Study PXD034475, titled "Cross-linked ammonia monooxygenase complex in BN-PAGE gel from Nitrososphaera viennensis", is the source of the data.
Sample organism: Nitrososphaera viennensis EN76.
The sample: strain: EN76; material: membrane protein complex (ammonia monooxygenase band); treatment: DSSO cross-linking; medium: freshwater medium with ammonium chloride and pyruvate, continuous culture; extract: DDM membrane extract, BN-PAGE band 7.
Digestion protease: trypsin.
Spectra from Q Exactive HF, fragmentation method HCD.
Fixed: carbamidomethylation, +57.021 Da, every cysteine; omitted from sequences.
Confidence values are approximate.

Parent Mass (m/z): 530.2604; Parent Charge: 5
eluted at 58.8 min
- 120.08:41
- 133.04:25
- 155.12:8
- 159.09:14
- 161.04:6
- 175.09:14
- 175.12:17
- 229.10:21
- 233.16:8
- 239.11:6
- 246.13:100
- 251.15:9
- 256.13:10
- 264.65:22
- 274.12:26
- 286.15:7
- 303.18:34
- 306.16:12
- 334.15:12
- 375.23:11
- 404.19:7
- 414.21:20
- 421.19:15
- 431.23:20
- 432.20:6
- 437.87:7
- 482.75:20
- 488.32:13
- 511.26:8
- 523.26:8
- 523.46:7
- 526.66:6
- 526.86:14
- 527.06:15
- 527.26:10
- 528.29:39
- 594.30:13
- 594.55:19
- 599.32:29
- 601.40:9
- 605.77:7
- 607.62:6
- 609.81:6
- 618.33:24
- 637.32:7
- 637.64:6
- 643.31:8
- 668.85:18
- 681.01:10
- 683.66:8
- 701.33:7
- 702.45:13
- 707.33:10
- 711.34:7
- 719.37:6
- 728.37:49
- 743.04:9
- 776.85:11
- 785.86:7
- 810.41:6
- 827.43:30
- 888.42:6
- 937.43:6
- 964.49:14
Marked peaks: {"120.08": "immonium F", "133.04": "a1", "159.09": "immonium W", "175.12": "y1", "239.11": "int. HT", "246.13": "a2", "251.15": "int. LH", "256.13": "y4-NH3(2+)", "264.65": "y4(2+)", "274.12": "b2", "286.15": "y2-NH3", "303.18": "y2", "306.16": "int. FW-CO", "334.15": "int. FW", "404.19": "b9(3+)", "414.21": "y3-NH3", "421.19": "b3", "431.23": "y3", "437.87": "b10(3+)", "482.75": "y8(2+)", "511.26": "y4-NH3", "526.66": "parent-H2O(5+)", "526.86": "parent-NH3(5+)", "527.06": "parent-NH3(5+) 13C", "527.26": "parent-NH3(5+) 13C2", "528.29": "y4", "599.32": "y5", "605.77": "b9(2+)", "607.62": "b15(3+)", "609.81": "y11-NH3(2+)", "618.33": "y11(2+)", "643.31": "y17(3+)", "668.85": "y12(2+)", "681.01": "y18(3+)", "683.66": "b17(3+)", "707.33": "b18(3+)", "711.34": "y6-NH3", "719.37": "y13(2+)", "728.37": "y6", "743.04": "y19(3+)", "776.85": "b13-H2O(2+)", "785.86": "b13(2+)", "810.41": "y7-NH3", "827.43": "y7", "964.49": "y8"}
First choice: CLFWLHTHDTTGTIHVEAPQQR
Estimated probability: 99%
Modified residues: only the fixed ones
Elemental formula: C117H175N35O34S
Calculated mass: 2646.2761 Da
Error: -4.0 ppm
Bond coverage: 16 of 21
Protein: Uncharacterized protein (NVIE_013950, A0A060HK17)
Species: Nitrososphaera viennensis
Observed mass: 2646.266 Da